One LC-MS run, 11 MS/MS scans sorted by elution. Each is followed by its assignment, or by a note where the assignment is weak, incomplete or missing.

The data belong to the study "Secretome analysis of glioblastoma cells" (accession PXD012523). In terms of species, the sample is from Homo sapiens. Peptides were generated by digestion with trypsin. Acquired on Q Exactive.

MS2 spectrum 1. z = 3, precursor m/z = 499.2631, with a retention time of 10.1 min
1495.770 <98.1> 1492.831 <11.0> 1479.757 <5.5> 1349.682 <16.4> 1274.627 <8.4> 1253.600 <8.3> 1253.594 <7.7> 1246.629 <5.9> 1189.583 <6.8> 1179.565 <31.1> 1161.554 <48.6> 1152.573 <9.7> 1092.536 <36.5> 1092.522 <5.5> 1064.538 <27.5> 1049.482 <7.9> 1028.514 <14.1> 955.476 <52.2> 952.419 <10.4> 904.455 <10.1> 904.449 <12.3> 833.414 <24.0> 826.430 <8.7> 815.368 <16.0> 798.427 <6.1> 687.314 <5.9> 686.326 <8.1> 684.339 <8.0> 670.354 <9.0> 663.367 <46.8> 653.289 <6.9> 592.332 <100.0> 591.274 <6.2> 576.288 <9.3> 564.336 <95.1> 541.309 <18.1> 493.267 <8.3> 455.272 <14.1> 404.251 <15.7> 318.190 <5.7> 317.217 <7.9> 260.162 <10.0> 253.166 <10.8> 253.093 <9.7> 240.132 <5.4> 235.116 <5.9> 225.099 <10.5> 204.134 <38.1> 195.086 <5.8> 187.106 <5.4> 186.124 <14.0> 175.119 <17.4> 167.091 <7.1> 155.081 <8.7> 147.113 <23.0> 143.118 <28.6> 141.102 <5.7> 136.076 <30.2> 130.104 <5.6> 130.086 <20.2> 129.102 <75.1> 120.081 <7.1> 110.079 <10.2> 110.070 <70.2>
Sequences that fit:
1) (+57.02)-LRQHAYEHSLGK (confidence 0.65)
Interpreted peaks: 147.113 [y1]; 204.134 [y2]; 317.217 [y3]; 404.251 [y4]; 541.309 [y5]; 670.354 [y6]; 833.414 [y7]; 904.455 [y8]; 455.272 [b3]; 592.332 [b4]; 663.367 [b5]; 826.430 [b6]; 955.476 [b7]; 1092.536 [b8]; 1179.565 [b9]; 1349.682 [b11]; 129.102 [y1-H2O]; 130.086 [y1-NH3]; 186.124 [y2-H2O]; 187.106 [y2-NH3]; 576.288 [y10-H2O++]; 1161.554 [b9-H2O]; 1274.627 [b10-H2O]; 143.118 [a1]; 564.336 [a4]; 1064.538 [a8]; 1495.770 [precursor]; 225.099 [internal HS]; 493.267 [internal RQHA]; 110.070 [H immonium]; 136.076 [Y immonium]; 130.104 [y1-H2O M+1]

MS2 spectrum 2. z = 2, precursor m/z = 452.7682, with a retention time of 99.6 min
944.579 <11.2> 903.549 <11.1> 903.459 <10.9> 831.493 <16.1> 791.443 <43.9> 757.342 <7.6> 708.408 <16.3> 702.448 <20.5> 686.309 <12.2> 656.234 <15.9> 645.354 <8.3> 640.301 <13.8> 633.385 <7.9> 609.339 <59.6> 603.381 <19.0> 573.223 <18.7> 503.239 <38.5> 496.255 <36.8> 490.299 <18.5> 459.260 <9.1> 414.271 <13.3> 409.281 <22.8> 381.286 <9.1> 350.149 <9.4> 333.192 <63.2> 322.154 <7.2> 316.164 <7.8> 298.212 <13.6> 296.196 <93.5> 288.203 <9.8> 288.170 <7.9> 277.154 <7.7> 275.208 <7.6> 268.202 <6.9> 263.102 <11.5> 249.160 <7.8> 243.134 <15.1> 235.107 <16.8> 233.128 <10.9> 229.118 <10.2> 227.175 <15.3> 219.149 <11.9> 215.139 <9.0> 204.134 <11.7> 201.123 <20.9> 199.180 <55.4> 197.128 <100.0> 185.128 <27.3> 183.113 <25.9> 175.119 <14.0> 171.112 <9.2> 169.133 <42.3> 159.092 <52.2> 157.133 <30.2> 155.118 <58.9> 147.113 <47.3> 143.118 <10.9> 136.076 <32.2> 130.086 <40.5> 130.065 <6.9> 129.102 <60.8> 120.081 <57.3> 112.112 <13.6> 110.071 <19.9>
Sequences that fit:
1) (+26.02)-LGVLYWK (confidence 0.55)
Interpreted peaks: 147.113 [y1]; 333.192 [y2]; 496.255 [y3]; 609.339 [y4]; 708.408 [y5]; 197.128 [b2]; 296.196 [b3]; 409.281 [b4]; 129.102 [y1-H2O]; 130.086 [y1-NH3]; 316.164 [y2-NH3]; 112.112 [a1]; 169.133 [a2]; 268.202 [a3]; 381.286 [a4]; 249.160 [internal LY-CO]; 277.154 [internal LY]; 322.154 [internal YW-CO]; 350.149 [internal YW]; 136.076 [Y immonium]; 159.092 [W immonium]

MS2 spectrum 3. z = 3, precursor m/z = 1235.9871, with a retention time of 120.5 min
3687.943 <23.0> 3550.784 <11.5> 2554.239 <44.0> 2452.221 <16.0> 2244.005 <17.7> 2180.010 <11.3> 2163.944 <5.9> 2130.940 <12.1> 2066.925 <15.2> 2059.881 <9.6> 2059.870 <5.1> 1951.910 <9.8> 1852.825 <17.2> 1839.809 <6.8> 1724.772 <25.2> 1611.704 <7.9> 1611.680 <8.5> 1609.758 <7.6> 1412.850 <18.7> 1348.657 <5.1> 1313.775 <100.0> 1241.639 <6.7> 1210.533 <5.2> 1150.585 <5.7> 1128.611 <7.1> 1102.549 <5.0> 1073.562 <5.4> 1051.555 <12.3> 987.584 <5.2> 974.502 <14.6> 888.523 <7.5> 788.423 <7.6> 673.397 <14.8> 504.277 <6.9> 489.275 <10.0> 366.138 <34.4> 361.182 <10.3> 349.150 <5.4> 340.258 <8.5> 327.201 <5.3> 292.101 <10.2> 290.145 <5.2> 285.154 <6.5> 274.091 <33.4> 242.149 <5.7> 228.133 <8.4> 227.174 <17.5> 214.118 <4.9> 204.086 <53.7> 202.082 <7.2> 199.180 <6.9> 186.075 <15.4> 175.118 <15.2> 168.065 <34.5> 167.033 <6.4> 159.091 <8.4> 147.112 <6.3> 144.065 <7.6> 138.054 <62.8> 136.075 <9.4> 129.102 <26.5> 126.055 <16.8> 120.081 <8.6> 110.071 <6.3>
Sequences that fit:
1) VNAWTSGHNDQSQWLQVDLLVPTKVTGIITQGAK at M+1 (confidence 0.90)
Mods: none
Molecular formula: C165H262N46O51
Share of listed intensity explained: 31%
Protein: EGF-like repeat and discoidin I-like domain-containing protein 3 (EDIL3, O43854)
Protein's organism: Homo sapiens
Order taken from the database: V1-N2, W4-Q11, S12-W14, P22-K24, T26-I29, T30-A33
Interpreted peaks: 147.112 [y1]; 504.277 [y5]; 888.523 [y9]; 987.584 [y10]; 1313.775 [y13]; 1412.850 [y14]; 214.118 [b2]; 285.154 [b3]; 1210.533 [b11]; 1611.704 [b14]; 1724.772 [b15]; 1852.825 [b16]; 1951.910 [b17]; 2066.925 [b18]; 2180.010 [b19]; 129.102 [y1-H2O]; 327.201 [internal PTK]; 110.071 [H immonium]; 159.091 [W immonium]

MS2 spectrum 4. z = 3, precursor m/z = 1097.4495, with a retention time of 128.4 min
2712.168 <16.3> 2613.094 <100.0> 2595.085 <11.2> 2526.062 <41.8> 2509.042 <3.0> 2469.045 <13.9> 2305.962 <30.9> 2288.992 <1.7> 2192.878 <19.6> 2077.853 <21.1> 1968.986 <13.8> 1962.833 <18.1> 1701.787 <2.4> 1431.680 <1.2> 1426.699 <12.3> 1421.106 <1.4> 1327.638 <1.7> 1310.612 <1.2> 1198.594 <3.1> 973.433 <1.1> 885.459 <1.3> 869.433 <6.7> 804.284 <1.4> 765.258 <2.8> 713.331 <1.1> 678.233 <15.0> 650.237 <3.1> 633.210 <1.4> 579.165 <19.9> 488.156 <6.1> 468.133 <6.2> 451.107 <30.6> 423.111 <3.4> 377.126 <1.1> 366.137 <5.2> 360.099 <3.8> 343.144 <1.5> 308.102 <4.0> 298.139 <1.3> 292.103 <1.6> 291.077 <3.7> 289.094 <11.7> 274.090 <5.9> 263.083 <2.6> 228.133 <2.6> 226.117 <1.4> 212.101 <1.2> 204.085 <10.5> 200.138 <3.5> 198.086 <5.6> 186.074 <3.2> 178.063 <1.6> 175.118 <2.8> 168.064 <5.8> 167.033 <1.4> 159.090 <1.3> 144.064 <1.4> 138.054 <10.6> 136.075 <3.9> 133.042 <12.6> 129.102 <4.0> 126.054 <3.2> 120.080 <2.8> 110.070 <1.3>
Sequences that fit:
1) C(+57.02)FC(+57.02)Q(-17.03)VSGYLDDC(+57.02)TC(+57.02)DVETIDRFNNYR (confidence 0.75)
Interpreted peaks: 175.118 [y1]; 713.331 [y5]; 869.433 [y6]; 1198.594 [y9]; 1327.638 [y10]; 1426.699 [y11]; 1962.833 [y15]; 2077.853 [y16]; 2192.878 [y17]; 2305.962 [y18]; 2469.045 [y19]; 2526.062 [y20]; 2613.094 [y21]; 2712.168 [y22]; 308.102 [b2]; 468.133 [b3]; 579.165 [b4]; 678.233 [b5]; 765.258 [b6]; 1310.612 [y10-NH3]; 2509.042 [y20-NH3]; 2595.085 [y21-H2O]; 804.284 [b7-H2O]; 133.042 [a1]; 650.237 [a5]; 298.139 [internal Q(-17.03)VS]; 120.080 [F immonium]; 136.075 [Y immonium]

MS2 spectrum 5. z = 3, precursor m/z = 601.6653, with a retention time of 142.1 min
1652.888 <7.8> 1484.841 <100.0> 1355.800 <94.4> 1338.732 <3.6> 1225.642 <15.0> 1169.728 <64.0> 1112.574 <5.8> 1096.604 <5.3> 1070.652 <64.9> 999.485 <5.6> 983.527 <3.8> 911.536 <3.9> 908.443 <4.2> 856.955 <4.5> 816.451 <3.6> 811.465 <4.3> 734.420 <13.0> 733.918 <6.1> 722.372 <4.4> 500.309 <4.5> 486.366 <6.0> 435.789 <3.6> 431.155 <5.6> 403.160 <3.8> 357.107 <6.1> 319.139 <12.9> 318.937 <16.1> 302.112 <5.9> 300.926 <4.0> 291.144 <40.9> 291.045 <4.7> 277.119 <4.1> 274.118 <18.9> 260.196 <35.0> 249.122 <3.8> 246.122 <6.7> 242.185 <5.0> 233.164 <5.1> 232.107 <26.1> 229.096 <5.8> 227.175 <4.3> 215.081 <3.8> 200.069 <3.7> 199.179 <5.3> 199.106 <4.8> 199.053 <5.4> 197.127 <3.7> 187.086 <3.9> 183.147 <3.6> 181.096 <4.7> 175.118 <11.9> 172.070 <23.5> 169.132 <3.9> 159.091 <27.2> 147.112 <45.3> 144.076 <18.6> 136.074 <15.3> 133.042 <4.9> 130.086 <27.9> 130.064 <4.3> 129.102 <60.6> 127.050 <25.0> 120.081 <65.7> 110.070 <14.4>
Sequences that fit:
1) (+57.02)-NFEWVAERVELLLK (confidence 0.80)
Interpreted peaks: 147.112 [y1]; 260.196 [y2]; 486.366 [y4]; 435.789 [y7++]; 500.309 [y8++]; 1070.652 [y9]; 1169.728 [y10]; 1355.800 [y11]; 1484.841 [y12]; 816.451 [y13++]; 172.070 [b1]; 319.139 [b2]; 129.102 [y1-H2O]; 130.086 [y1-NH3]; 242.185 [y2-H2O]; 733.918 [y12-H2O++]; 734.420 [y12-NH3++]; 302.112 [b2-NH3]; 431.155 [b3-NH3]; 144.076 [a1]; 291.144 [a2]; 199.179 [internal LL-CO]; 227.175 [internal LL]; 249.122 [internal FE-CO]; 277.119 [internal FE]; 120.081 [F immonium]; 159.091 [W immonium]

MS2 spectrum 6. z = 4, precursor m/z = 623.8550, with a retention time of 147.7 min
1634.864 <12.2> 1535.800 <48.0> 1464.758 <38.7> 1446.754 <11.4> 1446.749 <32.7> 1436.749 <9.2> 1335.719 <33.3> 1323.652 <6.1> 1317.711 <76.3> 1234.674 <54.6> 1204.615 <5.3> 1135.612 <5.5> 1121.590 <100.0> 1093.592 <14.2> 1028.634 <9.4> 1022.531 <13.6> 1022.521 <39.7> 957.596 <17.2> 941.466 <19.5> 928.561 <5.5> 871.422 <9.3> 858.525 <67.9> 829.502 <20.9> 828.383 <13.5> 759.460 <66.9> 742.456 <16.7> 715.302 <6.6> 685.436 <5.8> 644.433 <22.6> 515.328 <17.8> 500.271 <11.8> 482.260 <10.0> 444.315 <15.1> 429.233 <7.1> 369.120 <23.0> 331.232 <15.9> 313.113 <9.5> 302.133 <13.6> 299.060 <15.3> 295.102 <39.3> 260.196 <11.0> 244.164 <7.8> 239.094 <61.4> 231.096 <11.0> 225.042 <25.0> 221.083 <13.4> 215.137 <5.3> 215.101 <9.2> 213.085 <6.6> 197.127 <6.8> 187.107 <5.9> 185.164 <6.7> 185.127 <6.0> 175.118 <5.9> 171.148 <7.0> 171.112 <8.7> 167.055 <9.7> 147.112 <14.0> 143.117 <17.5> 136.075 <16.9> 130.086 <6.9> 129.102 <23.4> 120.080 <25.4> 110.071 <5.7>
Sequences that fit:
1) TKVH(+57.02)AELADVLTEAVVDSILAIK (confidence 0.35)
2) (+57.02)-TKVHAELADVLTEAVVDSILAIK (confidence 0.15)
3) TK(+57.02)VHAELADVLTEAVVDSILAIK (confidence 0.10)
Positional isomers that this scan does not fully resolve.
Interpreted peaks for the first candidate: 147.112 [y1]; 260.196 [y2]; 331.232 [y3]; 444.315 [y4]; 644.433 [y6]; 759.460 [y7]; 858.525 [y8]; 957.596 [y9]; 1028.634 [y10]; 1022.531 [b9]; 1121.590 [b10]; 1234.674 [b11]; 1335.719 [b12]; 1464.758 [b13]; 1535.800 [b14]; 1634.864 [b15]; 129.102 [y1-H2O]; 130.086 [y1-NH3]; 1317.711 [b12-H2O]; 1446.754 [b13-H2O]; 1093.592 [a10]; 143.117 [internal AV-CO]; 171.112 [internal AV]; 185.127 [internal LA]; 187.107 [internal DV-CO]; 197.127 [internal LT-H2O]; 213.085 [internal TE-H2O]; 215.101 [internal DV]; 215.137 [internal LT]; 231.096 [internal TE]; 302.133 [internal TEA]; 429.233 [internal DVLT]; 110.071 [H immonium]

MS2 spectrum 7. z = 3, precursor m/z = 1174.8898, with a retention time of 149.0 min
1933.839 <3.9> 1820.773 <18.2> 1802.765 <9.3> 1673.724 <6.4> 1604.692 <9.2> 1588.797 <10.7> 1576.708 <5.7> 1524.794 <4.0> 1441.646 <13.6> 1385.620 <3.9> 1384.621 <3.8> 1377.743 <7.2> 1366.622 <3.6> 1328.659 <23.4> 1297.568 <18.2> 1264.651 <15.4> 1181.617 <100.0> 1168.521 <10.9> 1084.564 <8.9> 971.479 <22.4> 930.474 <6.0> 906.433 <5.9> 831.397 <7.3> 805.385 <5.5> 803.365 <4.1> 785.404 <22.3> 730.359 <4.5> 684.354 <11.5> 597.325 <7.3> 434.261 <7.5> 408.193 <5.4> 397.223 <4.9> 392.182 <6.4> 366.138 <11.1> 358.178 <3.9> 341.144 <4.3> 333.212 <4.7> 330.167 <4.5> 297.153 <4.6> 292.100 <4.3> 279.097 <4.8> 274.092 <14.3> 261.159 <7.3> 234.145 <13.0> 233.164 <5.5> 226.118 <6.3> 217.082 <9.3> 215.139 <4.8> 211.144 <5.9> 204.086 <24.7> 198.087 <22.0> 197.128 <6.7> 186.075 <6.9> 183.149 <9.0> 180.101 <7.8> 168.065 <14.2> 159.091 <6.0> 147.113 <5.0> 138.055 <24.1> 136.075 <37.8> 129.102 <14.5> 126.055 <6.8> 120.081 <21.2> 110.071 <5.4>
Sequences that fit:
1) YDILYHTDFESGYSEIFLM(+15.99)PLWTSYTVSK at M+1 (confidence 0.99)
Mods: oxidation on M19
Molecular formula: C166H233N33O50S
Share of listed intensity explained: 69%
Protein: Autotaxin (ENPP2, Q13822)
Protein's organism: Homo sapiens
Order taken from the database: Y1-D2, L4-H6, D8-F9, S11-Y13, S14-E15, F17-L18
Interpreted peaks: 147.113 [y1]; 234.145 [y2]; 333.212 [y3]; 434.261 [y4]; 597.325 [y5]; 684.354 [y6]; 785.404 [y7]; 971.479 [y8]; 1084.564 [y9]; 1181.617 [y10]; 1328.659 [y11]; 1588.797 [y13]; 279.097 [b2]; 392.182 [b3]; 805.385 [b6]; 906.433 [b7]; 1168.521 [b9]; 1297.568 [b10]; 1604.692 [b13]; 1820.773 [b15]; 1933.839 [b16]; 129.102 [y1-H2O]; 1264.651 [y11-CH4SO]; 1377.743 [y12-CH4SO]; 1673.724 [b14-H2O]; 1802.765 [b15-H2O]; 183.149 [internal PL-CO]; 211.144 [internal PL]; 217.082 [internal TD]; 233.164 [internal IF-CO]; 261.159 [internal IF]; 330.167 [internal SEI]; 358.178 [internal LM(+15.99)P]; 397.223 [internal PLW]; 408.193 [internal FLM(+15.99)]; 110.071 [H immonium]; 120.081 [F immonium]; 136.075 [Y immonium]; 159.091 [W immonium]

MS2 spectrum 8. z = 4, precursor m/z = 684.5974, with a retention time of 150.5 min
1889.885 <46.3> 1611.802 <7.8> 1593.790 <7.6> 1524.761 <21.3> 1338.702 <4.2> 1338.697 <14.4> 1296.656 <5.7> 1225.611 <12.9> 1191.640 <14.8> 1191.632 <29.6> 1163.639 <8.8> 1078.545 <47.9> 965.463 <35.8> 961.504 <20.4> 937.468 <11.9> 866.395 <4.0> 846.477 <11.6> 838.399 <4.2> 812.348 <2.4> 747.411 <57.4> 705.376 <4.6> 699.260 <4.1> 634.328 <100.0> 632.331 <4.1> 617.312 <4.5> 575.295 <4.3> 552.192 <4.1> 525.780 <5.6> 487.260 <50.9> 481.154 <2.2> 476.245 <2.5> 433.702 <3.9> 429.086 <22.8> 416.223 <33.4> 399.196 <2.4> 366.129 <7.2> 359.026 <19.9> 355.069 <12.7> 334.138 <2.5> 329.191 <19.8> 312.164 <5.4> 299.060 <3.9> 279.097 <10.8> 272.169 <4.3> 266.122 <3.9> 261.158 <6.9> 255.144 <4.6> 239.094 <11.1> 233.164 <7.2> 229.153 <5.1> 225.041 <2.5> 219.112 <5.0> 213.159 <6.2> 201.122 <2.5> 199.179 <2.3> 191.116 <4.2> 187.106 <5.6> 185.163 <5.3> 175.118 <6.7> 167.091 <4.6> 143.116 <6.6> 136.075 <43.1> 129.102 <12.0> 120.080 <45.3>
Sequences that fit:
1) (+57.02)-HADKEDLVILFADSYDVLFASGPR (confidence 0.60)
2) H(+57.02)ADKEDLVILFADSYDVLFASGPR (confidence 0.10)
Positional isomers that this scan does not fully resolve.
Interpreted peaks for the first candidate: 175.118 [y1]; 272.169 [y2]; 329.191 [y3]; 416.223 [y4]; 487.260 [y5]; 634.328 [y6]; 747.411 [y7]; 846.477 [y8]; 961.504 [y9]; 266.122 [b2]; 866.395 [b7]; 433.702 [b7++]; 965.463 [b8]; 1078.545 [b9]; 1191.640 [b10]; 1338.702 [b11]; 705.376 [b12++]; 1524.761 [b13]; 1611.802 [b14]; 1889.885 [b16]; 255.144 [y2-NH3]; 312.164 [y3-NH3]; 399.196 [y4-NH3]; 1593.790 [b14-H2O]; 167.091 [a1]; 838.399 [a7]; 937.468 [a8]; 1163.639 [a10]; 185.163 [internal LV-CO]; 191.116 [internal FA-CO]; 213.159 [internal LV]; 219.112 [internal FA]; 233.164 [internal LF-CO]; 261.158 [internal LF]; 279.097 [internal YD]; 334.138 [internal FAD]; 366.129 [internal DSY]; 481.154 [internal DSYD]; 120.080 [F immonium]; 136.075 [Y immonium]

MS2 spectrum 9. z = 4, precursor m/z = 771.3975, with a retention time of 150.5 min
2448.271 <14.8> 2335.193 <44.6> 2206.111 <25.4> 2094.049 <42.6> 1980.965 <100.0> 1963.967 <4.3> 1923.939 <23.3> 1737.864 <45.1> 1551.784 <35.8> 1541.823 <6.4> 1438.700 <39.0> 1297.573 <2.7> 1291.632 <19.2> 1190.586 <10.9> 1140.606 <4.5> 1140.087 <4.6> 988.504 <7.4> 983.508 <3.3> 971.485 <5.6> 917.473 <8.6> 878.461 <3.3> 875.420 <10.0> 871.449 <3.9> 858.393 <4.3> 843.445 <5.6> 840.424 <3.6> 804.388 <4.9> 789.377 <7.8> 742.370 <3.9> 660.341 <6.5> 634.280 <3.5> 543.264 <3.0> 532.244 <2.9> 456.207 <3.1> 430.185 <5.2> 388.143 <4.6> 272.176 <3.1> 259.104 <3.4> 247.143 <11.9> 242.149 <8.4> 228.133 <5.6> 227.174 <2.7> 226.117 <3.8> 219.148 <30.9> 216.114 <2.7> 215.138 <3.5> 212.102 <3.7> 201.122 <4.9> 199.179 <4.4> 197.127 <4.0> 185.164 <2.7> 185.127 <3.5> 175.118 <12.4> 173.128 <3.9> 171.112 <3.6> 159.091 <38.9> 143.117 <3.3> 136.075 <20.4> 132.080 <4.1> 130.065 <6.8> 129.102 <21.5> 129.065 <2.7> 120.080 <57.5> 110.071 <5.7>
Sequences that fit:
1) VFSGNELGALLGWWLFTSWKEKNQDR at M+1 (confidence 0.99)
Mods: none
Molecular formula: C144H209N37O39
Share of listed intensity explained: 79%
Protein: Phosphopentomutase (PGM2, Q96G03)
Protein's organism: Homo sapiens
Order taken from the database: V1-F2, S3-E6, S18-W19, N23-D25
Interpreted peaks: 175.118 [y1]; 532.244 [y4]; 660.341 [y5]; 789.377 [y6]; 917.473 [y7]; 1190.586 [y9]; 1291.632 [y10]; 1438.700 [y11]; 1551.784 [y12]; 1737.864 [y13]; 1923.939 [y14]; 1980.965 [y15]; 2094.049 [y16]; 2335.193 [y19]; 2448.271 [y20]; 247.143 [b2]; 634.280 [b6]; 804.388 [b8]; 875.420 [b9]; 988.504 [b10]; 858.393 [b9-NH3]; 971.485 [b10-NH3]; 1140.606 [b12-H2O]; 219.148 [a2]; 129.065 [internal GA]; 143.117 [internal LG-CO]; 171.112 [internal LG]; 185.127 [internal AL]; 199.179 [internal LL-CO]; 227.174 [internal LL]; 242.149 [internal LGA]; 259.104 [internal SGN]; 388.143 [internal SGNE]; 430.185 [internal GWW]; 120.080 [F immonium]; 159.091 [W immonium]

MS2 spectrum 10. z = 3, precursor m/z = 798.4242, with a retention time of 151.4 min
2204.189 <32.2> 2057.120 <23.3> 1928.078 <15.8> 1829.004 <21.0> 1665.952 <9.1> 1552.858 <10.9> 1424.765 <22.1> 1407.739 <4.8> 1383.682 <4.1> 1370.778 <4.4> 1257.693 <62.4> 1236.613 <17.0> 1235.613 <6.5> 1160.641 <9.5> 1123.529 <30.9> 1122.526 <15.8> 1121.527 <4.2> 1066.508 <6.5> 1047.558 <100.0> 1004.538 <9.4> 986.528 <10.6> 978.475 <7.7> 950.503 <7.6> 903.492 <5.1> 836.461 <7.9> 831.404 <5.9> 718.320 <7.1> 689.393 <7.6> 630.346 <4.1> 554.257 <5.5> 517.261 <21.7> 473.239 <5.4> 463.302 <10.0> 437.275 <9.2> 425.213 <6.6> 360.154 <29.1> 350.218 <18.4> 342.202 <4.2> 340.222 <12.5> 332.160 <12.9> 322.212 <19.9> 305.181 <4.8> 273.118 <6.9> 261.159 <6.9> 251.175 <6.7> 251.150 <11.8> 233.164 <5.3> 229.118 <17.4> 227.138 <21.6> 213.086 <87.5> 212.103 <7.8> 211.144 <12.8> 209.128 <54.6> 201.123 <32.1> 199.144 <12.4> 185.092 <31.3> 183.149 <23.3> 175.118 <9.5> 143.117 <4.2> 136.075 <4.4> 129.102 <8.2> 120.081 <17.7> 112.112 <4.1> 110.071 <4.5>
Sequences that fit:
1) DILATN(-17.03)GVIHYIDELLIPDSAK (confidence 0.30)
Interpreted peaks: 305.181 [y3]; 517.261 [y5]; 630.346 [y6]; 229.118 [b2]; 342.202 [b3]; 129.102 [y1-H2O]; 201.123 [a2]; 110.071 [H immonium]; 136.075 [Y immonium]

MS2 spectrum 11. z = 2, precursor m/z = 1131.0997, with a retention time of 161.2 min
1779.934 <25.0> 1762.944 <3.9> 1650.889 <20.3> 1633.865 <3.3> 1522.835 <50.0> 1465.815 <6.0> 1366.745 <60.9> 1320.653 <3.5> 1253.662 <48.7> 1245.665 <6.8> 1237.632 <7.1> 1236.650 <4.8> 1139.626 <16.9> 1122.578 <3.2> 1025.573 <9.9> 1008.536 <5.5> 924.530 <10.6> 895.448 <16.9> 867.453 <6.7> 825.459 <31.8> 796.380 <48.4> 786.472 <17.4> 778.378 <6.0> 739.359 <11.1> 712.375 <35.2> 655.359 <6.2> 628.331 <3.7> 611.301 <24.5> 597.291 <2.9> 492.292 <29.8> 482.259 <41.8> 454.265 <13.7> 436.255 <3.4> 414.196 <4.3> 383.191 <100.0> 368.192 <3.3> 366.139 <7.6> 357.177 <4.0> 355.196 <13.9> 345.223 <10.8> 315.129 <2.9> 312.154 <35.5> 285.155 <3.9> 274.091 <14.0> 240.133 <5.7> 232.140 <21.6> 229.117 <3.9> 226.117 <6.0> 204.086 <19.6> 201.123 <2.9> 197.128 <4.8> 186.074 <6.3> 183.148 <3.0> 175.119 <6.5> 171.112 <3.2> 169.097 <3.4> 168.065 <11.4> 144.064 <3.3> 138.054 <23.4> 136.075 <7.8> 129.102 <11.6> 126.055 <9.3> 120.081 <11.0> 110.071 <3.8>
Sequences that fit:
1) (+26.02)-LGDAVEQGVINNTVLGYFIGR (confidence 0.90)
Mods: an acetaldehyde adduct on the N-terminus
Share of listed intensity explained: 81%
Protein: Glycine--tRNA ligase (GARS1, P41250)
Protein's organism: Homo sapiens
Order taken from the database: L1-G2
Interpreted peaks: 175.119 [y1]; 232.140 [y2]; 345.223 [y3]; 492.292 [y4]; 655.359 [y5]; 712.375 [y6]; 825.459 [y7]; 924.530 [y8]; 1025.573 [y9]; 1139.626 [y10]; 1253.662 [y11]; 1366.745 [y12]; 1465.815 [y13]; 1522.835 [y14]; 1650.889 [y15]; 1779.934 [y16]; 197.128 [b2]; 312.154 [b3]; 383.191 [b4]; 482.259 [b5]; 611.301 [b6]; 739.359 [b7]; 796.380 [b8]; 895.448 [b9]; 1008.536 [b10]; 1122.578 [b11]; 1633.865 [y15-NH3]; 778.378 [b8-H2O]; 355.196 [a4]; 454.265 [a5]; 867.453 [a9]; 171.112 [internal AV]; 201.123 [internal TV]; 229.117 [internal VE]; 285.155 [internal QGV]; 315.129 [internal EQG]; 357.177 [internal VEQ]; 414.196 [internal VEQG]; 120.081 [F immonium]; 136.075 [Y immonium]